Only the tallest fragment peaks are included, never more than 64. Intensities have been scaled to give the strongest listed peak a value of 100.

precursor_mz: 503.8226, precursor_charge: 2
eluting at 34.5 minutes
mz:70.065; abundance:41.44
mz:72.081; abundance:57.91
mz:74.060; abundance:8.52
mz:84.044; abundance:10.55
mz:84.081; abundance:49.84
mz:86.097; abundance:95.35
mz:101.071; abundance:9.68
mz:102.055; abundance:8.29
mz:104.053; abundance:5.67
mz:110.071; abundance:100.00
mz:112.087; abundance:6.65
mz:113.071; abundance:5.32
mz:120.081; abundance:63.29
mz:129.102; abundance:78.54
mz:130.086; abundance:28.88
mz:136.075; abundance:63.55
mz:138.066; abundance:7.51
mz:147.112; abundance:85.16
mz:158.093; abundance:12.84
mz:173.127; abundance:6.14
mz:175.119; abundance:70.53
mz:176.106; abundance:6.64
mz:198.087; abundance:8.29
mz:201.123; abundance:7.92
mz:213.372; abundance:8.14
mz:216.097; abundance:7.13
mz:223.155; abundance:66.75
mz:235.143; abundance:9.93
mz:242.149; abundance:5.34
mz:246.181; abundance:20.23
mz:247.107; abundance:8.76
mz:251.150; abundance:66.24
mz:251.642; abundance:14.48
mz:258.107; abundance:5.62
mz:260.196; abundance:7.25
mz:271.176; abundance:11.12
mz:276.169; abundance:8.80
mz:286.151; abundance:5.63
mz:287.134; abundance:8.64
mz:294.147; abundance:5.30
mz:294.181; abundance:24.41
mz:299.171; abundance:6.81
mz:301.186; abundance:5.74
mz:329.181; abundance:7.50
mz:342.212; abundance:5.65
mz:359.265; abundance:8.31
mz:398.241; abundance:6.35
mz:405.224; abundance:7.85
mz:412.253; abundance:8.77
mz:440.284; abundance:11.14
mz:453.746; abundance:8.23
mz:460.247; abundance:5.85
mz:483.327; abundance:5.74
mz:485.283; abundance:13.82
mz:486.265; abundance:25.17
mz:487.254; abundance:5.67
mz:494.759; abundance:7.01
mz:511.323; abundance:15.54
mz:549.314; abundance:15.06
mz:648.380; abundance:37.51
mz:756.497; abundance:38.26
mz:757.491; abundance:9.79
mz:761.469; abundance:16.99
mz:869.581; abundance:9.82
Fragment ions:
| m/z | ion |
|---|---|
| 147.112 | y1 +K |
| 246.181 | y2 +V |
| 359.265 | y3 +I |
| 756.497 | y8 |
| 869.581 | y9 +L |
| 251.150 | b2 +HL |
| 549.314 | b6 |
| 648.380 | b7 +V |
| 761.469 | b8 +I |
| 129.102 | y1-H2O |
| 130.086 | y1-NH3 |
| 223.155 | a2 |
| 242.149 | internal VAA |
| 299.171 | internal GVAA |
| 72.081 | immonium V |
| 84.081 | immonium K-NH3 |
| 86.097 | immonium L/I |
| 110.071 | immonium H |
Peptide matches:
* HLGVAAVIVK	0.50
* HLGVAAVLVK	0.50
The sequence fits with Ile and with Leu.

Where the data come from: Sample from Maribacter sp. MAR_2009_72. Sample conditions: strain: MAR_2009_72 (DSM 29384); material: cells; medium: HaHa_100V with 0.3 g/L casamino acids; treatment: galactose; dose: 2 g/L; time: harvest at OD600 0.25. The enzyme used for digestion was trypsin. Fragmentation by HCD; spectra measured on Q Exactive HF.